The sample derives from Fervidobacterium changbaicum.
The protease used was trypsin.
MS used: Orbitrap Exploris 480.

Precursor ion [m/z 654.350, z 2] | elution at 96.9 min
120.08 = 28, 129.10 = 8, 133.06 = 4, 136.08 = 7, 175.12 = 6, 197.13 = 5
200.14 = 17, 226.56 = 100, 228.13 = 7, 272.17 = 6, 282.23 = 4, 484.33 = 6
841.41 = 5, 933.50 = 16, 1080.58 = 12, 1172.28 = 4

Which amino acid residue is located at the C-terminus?
R, that is, arginine.

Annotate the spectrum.
| m/z | ion |
|---|---|
| 175.12 | y1 |
| 272.17 | y2 |
| 484.33 | y4 |
| 933.50 | y8 |
| 1080.58 | y9 |
| 228.13 | b2 |
| 200.14 | a2 |
| 197.13 | internal-VP |
| 120.08 | Imm-F |

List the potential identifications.
NLFGMNFIVPR (prob. 99%)

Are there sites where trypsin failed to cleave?
Zero missed sites.

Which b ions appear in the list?
b2.

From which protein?
DUF5666 domain-containing protein (CBS1_07550, A0ABX5QT40), residues 73 to 83.